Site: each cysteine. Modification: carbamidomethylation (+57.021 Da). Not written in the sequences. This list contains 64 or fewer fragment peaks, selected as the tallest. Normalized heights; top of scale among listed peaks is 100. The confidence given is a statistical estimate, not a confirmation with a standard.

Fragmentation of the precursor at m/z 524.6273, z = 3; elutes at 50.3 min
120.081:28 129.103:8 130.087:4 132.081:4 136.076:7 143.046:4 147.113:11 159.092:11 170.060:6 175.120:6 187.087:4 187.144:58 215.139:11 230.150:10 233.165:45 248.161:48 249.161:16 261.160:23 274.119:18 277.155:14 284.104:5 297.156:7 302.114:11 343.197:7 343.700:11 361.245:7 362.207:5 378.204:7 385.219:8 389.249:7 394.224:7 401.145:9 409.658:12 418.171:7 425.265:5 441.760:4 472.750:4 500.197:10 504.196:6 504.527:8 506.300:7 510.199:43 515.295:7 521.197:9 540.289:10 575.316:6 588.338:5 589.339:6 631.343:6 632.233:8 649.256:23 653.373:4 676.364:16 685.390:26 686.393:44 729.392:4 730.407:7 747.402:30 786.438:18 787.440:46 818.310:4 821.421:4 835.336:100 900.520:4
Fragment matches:
175.120	y1 +R
425.265	y3 +HL
540.289	y4 +N[Deamidated]
653.373	y5 +I
575.316	b6-NH3
786.438	precursor++
Candidate: VPANPLGQAAIN[Deamidated]HLR
How sure: 0.30
Runners-up: none
Measured neutral mass: 1570.860 Da

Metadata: Organism(s): Moorella thermoacetica ATCC 39073. Experimental condition: strain: ATCC 39073. Digested with trypsin. For these measurements the instrument was Orbitrap Fusion Lumos and fragmentation was done by HCD.